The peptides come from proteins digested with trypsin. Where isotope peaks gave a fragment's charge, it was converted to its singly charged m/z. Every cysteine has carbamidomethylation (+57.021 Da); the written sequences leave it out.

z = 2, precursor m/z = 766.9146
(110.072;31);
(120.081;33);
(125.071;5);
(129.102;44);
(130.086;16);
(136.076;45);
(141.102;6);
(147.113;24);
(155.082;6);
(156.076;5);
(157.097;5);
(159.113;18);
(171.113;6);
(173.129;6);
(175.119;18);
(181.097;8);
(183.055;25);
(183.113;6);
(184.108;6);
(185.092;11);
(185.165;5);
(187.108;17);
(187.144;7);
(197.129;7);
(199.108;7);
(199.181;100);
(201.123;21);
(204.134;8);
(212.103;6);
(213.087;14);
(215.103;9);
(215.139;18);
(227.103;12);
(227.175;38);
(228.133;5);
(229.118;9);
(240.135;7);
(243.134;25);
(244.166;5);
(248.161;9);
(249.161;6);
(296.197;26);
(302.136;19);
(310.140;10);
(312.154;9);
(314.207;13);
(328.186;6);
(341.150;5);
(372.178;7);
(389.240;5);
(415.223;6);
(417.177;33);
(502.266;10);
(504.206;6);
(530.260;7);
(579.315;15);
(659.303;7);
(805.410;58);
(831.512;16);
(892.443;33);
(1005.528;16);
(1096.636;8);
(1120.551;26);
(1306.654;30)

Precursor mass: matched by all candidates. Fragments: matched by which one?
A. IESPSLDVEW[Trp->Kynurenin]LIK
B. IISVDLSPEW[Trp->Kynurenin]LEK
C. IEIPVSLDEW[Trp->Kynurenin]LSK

B, sequence IISVDLSPEW[Trp->Kynurenin]LEK. Count the b and y ions that match: 2 for A, 10 for B and 2 for C.

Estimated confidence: fairly confident, 90%
Ions assigned: {"147.11": "y1", "389.24": "y3", "579.32": "y4", "805.41": "y6", "892.44": "y7", "1005.53": "y8", "1120.55": "y9", "1306.65": "y11", "227.18": "b2", "314.21": "b3", "129.10": "y1-H2O", "130.09": "y1-NH3", "296.20": "b3-H2O", "199.18": "a2", "302.14": "int. SVD", "328.19": "int. VDL", "415.22": "int. ISVD", "417.18": "int. PEW[Trp->Kynurenin]", "504.21": "int. SPEW[Trp->Kynurenin]", "530.26": "int. PEW[Trp->Kynurenin]L", "659.30": "int. PEW[Trp->Kynurenin]LE"}